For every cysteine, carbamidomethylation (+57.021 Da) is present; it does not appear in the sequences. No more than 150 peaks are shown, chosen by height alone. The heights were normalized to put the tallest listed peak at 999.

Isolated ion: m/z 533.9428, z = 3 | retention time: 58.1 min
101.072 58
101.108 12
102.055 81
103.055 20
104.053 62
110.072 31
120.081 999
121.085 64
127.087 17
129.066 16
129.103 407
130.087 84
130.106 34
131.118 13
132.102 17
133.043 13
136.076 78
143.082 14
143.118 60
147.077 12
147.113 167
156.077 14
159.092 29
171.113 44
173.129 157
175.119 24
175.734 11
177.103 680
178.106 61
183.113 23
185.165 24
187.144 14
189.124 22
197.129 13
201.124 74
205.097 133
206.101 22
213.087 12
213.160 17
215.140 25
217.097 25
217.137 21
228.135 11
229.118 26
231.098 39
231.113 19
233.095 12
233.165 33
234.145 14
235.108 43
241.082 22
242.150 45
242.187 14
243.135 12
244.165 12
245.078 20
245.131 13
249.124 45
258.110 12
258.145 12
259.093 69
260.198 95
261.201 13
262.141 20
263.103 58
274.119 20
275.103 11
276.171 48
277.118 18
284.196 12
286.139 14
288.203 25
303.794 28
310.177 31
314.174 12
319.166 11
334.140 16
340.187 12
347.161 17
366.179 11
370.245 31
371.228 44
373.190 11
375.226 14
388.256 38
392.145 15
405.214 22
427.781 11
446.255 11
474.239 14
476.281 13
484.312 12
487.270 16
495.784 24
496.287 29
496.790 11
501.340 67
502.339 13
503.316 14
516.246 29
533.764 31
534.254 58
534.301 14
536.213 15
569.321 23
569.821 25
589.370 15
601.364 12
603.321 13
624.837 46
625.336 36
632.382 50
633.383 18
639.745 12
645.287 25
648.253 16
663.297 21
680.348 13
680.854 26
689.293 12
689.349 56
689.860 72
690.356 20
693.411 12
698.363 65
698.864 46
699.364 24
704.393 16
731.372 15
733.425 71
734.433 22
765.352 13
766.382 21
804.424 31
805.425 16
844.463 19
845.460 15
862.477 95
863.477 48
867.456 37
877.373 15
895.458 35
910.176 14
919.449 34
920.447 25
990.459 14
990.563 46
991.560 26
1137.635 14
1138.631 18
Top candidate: GFEEFKETMLQLK (99%)
Monoisotopic mass: 1598.8014 Da
Error: +3.2 ppm
Matched intensity: 68%
Bonds covered: 11 of 12
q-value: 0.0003
Precursor neutral mass: 1598.807 Da
Matched peaks: 101.07: imm Q, 101.11: imm K, 102.06: imm E, 104.05: imm M, 120.08: imm F, 121.09: imm F isotope, 129.10: y1-H2O, 130.09: y1-NH3, 130.11: y1-H2O isotope, 147.11: y1, 177.10: a2, 178.11: a2 isotope, 205.10: b2, 206.10: b2 isotope, 213.09: int(ET-H2O), 217.14: int(ML-CO), 231.10: int(ET), 233.10: int(TM), 241.08: int(EE-H2O), 242.15: int(LQ), 242.19: y2-H2O, 245.13: int(ML), 249.12: int(FE-CO), 258.15: int(KE), 259.09: int(EE), 260.20: y2, 261.20: y2 isotope, 276.17: int(FK), 277.12: int(FE), 334.14: b3, 370.25: y3-H2O, 371.23: y3-NH3, 373.19: int(MLQ), 388.26: y3, 405.21: int(EFK), 474.24: int(TMLQ), 484.31: y4-NH3, 487.27: y8-NH3²⁺, 495.78: y8²⁺, 496.29: y8²⁺ isotope, 496.79: y8²⁺ 2nd isotope, 501.34: y4, 502.34: y4 isotope, 534.25: int(EEFK), 569.32: y9²⁺, 569.82: y9²⁺ isotope, 624.84: y10-H2O²⁺, 625.34: y10-H2O²⁺ isotope, 632.38: y5, 633.38: y5 isotope, 698.36: y11²⁺, 698.86: y11²⁺ isotope, 699.36: y11²⁺ 2nd isotope, 733.43: y6, 734.43: y6 isotope, 844.46: y7-H2O, 845.46: y7-H2O isotope, 862.48: y7, 863.48: y7 isotope, 990.56: y8, 991.56: y8 isotope, 1137.64: y9, 1138.63: y9 isotope

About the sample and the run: Sample from Actinia fragacea. Recorded for this sample: extract: SDT buffer protein extract, trypsin digest. Proteins were proteolysed with trypsin. The fragmentation method was HCD, and the measurements were made on Q Exactive HF.